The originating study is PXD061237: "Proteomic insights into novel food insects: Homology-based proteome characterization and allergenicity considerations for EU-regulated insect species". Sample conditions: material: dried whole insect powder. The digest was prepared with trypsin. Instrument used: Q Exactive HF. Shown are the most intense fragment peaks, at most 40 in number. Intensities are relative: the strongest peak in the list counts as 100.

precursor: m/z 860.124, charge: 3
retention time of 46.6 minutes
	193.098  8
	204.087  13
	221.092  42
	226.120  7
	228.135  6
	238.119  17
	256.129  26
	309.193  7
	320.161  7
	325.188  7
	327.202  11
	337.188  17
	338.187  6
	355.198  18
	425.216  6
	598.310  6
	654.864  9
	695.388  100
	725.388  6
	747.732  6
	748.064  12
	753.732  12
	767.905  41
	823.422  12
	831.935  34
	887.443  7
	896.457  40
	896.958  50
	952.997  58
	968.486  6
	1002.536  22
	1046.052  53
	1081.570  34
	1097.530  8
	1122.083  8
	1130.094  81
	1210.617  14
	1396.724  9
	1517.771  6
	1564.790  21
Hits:
1. YGVPASVLEQPETQLRDPLFYR: almost certain, 99%
Molecular formula: C118H180N30O35; Theoretical neutral mass: 2577.3227 Da; Explained intensity: 82%; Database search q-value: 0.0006; Neutral mass: 2577.350 Da
Marked peaks: 193.098 a2; 221.092 b2; 226.120 QP internal; 238.119 PAS-H2O internal; 256.129 PAS internal; 320.161 b3; 325.188 GVPA internal; 338.187 y2; 355.198 VPAS internal; 654.864 y10^2; 695.388 y5; 753.732 y19^3; 767.905 y12^2; 823.422 y13-NH3^2; 831.935 y13^2; 887.443 y14-H2O^2; 896.457 y14^2; 896.958 y14^2 M+1; 952.997 y15^2; 1002.536 y16^2; 1046.052 y17^2; 1081.570 y18^2; 1130.094 y19^2; 1517.771 y12-NH3